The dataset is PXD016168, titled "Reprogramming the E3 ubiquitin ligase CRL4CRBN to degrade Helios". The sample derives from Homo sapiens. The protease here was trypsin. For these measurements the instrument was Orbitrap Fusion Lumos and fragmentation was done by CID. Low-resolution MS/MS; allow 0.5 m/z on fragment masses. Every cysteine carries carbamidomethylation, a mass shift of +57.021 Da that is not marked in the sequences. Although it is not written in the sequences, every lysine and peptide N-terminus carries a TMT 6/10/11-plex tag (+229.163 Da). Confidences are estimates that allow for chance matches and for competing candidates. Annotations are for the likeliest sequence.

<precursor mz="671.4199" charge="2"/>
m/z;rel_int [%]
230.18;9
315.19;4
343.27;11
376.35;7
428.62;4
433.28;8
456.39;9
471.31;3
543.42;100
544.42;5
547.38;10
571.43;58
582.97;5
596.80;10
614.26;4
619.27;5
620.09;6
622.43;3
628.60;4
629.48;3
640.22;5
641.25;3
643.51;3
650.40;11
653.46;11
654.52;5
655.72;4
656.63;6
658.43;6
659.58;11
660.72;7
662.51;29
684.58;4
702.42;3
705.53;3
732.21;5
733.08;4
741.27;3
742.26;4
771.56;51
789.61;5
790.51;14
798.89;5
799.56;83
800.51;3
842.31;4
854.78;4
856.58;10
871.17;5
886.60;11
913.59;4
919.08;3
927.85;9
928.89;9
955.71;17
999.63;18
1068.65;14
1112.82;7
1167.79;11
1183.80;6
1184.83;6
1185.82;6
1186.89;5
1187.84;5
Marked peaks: 343.27 is b1, 456.39 is b2, 543.42 is y5, 544.42 is y5 iso1, 571.43 is b3, 658.43 is y6, 662.51 is precursor-H2O²⁺, 684.58 is b4, 771.56 is y7, 799.56 is b5, 800.51 is b5 iso1, 856.58 is b6, 886.60 is y8, 955.71 is b7, 999.63 is y9, 1068.65 is b8, 1167.79 is b9
Ranked matches:
- LLDIDGVLVR (confidence 99%)
PTMs: only the fixed ones | Elemental formula: C58[13C]4H109N14[15N]O17 | Calculated mass: 1340.8230 Da | Mass error: +1.6 ppm | Intensity explained: 62% | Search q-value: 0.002 | From protein: Haloacid dehalogenase-like hydrolase domain-containing 5 (HDHD5, Q9BXW7) | Position in protein: 50-59 | Precursor neutral mass: 1340.825 Da